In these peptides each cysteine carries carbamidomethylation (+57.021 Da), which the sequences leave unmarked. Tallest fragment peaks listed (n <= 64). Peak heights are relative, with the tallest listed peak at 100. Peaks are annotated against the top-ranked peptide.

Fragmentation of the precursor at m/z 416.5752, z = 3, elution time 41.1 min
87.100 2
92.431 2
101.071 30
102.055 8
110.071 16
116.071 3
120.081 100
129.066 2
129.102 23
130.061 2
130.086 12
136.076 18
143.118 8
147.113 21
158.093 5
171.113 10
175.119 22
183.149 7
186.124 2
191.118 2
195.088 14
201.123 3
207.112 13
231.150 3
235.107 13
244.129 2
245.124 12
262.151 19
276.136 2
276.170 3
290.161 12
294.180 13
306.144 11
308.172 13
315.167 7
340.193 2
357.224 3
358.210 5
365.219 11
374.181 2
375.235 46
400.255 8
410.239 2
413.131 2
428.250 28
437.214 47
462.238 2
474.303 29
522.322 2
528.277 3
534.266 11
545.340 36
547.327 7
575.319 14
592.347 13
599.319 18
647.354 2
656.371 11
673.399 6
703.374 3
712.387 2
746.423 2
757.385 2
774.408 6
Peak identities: y1 +R (175.119); y2 +S (262.151); y3 +L (375.235); y4 +V (474.303); y5 +A (545.340); y6 +Q (673.399); b2 +KG (186.124); b3 +E (315.167); b4 +I (428.250); b5 +F (575.319); b6 +Q (703.374); b7 +A (774.408); y1-NH3 (158.093); y2-NH3 (245.124); y3-H2O (357.224); y3-NH3 (358.210); y6-NH3 (656.371); b4-H2O (410.239); b7-NH3 (757.385); a4 (400.255); a5 (547.327); a7 (746.423); int AV-CO (143.118); int AV (171.113); int LS (201.123); int FQ (276.136); immonium Q (101.071); immonium E (102.055); immonium F (120.081)
Proposed peptide: KGEIFQAVLSR (confident)
Theoretical neutral mass: 1246.7034 Da | Error: +0.3 ppm | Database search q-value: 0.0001 | From protein: Anthranilate synthase component 1 (trpE, O25869) | Residues: 245-255 | Residues the ladder does not order: K1-G2
Likely also present: HGIEPIAYAFK (3+), giving y1 (147.113); b2 (195.088); y2 (294.180); b3 (308.172); y3 (365.219); b4 (437.214); y4 (528.277); b5 (534.266); y5 (599.319); b6 (647.354)

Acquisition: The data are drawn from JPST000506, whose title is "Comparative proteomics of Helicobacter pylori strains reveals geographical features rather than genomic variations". Conditions of this sample: organism: Helicobacter pylori. The digesting enzyme was trypsin.